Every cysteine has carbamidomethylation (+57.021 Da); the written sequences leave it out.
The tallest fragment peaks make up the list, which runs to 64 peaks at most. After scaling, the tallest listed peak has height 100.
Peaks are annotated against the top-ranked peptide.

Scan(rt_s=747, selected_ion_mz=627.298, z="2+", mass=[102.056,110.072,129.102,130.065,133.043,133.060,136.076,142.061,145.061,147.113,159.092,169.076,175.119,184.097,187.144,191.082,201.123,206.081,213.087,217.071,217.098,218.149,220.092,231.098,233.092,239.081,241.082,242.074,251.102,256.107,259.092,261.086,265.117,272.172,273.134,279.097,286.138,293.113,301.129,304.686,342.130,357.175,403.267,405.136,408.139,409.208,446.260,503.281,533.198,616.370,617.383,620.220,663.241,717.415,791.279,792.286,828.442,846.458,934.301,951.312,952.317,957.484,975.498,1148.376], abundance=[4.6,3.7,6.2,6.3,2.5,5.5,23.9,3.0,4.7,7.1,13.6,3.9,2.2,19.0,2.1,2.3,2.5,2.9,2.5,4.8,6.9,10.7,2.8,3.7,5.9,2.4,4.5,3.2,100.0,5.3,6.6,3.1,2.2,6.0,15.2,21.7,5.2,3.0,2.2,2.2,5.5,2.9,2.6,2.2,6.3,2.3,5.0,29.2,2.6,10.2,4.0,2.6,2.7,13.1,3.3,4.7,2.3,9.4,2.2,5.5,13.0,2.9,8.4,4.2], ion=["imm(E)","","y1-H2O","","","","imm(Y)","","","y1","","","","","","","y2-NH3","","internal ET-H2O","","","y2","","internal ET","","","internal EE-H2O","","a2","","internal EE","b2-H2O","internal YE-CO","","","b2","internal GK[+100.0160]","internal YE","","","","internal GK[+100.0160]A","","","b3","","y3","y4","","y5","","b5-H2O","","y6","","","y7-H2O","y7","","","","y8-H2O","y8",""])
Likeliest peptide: DYEETIGK[+100.0160]AK
Certainty: near certain, 99%
Modifications: succinylation on K8
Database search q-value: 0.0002
Source protein: Alpha-aminoadipic semialdehyde dehydrogenase (Aldh7a1, Q9DBF1)
Location: 87-96
Protein's organism: Mus musculus
Residues whose order the peaks leave open: D1-Y2

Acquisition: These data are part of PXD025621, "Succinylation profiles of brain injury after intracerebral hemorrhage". Source species: Mus musculus. Recorded for this sample: strain: C57BL/6; material: brain tissue; treatment: sham (saline injection); time: 3 days after surgery; extract: succinyllysine-enriched peptides. Proteins were digested with trypsin. The fragmentation method was HCD, and the measurements were made on Q Exactive HF.